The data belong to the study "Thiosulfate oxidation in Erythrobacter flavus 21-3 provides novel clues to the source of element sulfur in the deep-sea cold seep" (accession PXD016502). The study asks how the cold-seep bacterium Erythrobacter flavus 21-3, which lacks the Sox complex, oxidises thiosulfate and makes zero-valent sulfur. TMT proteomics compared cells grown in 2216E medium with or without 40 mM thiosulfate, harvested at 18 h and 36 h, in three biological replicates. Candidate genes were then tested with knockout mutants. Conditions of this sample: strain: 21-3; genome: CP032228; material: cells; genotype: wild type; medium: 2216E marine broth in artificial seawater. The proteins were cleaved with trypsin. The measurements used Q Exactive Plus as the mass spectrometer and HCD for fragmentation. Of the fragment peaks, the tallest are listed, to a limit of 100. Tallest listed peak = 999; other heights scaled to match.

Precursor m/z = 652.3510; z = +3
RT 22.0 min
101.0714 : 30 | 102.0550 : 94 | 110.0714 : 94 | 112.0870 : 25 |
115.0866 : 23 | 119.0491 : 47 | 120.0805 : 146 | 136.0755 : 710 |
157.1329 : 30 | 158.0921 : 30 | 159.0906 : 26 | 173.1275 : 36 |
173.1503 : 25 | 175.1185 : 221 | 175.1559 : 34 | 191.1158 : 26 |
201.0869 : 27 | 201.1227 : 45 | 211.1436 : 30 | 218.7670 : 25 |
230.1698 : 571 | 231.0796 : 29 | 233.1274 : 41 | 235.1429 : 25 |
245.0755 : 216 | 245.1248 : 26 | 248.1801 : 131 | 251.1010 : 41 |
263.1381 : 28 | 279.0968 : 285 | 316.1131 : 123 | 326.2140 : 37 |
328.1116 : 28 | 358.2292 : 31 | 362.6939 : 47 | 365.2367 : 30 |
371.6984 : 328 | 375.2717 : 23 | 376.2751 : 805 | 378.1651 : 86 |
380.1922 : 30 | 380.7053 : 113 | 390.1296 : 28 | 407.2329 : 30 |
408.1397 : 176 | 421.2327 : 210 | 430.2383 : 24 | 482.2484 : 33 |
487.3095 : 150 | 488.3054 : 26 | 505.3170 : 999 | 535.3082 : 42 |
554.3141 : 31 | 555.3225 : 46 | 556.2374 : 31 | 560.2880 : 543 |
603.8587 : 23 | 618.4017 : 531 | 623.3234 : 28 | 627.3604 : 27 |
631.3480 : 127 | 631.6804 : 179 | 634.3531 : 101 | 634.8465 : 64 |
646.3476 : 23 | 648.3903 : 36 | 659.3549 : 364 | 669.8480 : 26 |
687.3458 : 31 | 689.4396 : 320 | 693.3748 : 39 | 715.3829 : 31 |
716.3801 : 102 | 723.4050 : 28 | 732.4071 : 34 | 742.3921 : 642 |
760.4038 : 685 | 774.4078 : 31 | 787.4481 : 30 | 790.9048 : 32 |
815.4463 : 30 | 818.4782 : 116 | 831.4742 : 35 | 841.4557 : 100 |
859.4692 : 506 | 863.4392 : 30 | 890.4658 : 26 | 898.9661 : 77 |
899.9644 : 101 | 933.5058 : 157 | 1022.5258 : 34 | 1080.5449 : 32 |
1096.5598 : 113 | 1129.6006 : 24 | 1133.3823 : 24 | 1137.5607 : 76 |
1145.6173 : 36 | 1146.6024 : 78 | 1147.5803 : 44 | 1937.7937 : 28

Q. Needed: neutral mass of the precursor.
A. Using (m/z − 1.00728) × 3, the mass is 1954.031 Da.

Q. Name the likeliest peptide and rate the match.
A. (tmt)-GASDVTVYDEALEK(tmt) (confidence 99%)

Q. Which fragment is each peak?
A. 102.0550 -> immonium E; 136.0755 -> immonium Y; 173.1275 -> internal VT-CO; 201.0869 -> internal EA; 201.1227 -> internal VT; 230.1698 -> cleaved tag; 235.1429 -> internal VY-CO; 245.0755 -> internal DE; 251.1010 -> internal YD-CO; 263.1381 -> internal VY; 279.0968 -> internal YD; 316.1131 -> internal DEA; 358.2292 -> b2; 376.2751 -> y1; 378.1651 -> internal VYD; 390.1296 -> internal YDE-H2O; 408.1397 -> internal YDE; 487.3095 -> y2-H2O; 505.3170 -> y2; 560.2880 -> b4; 618.4017 -> y3; 646.3476 -> prec-H2O 3+; 659.3549 -> b5; 689.4396 -> y4; 732.4071 -> a6; 742.3921 -> b6-H2O; 760.4038 -> b6; 790.9048 -> y12-NH3 2+; 818.4782 -> y5; 831.4742 -> a7; 841.4557 -> b7-H2O; 859.4692 -> b7; 933.5058 -> y6; 1022.5258 -> b8; 1096.5598 -> y7; 1137.5607 -> b9

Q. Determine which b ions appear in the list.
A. b2, b4, b5, b6, b7, b8 and b9.

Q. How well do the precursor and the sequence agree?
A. Taking 652.3506 as the calculated m/z, the error equals +0.6 ppm.

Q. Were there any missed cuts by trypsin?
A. Missed cleavages: none.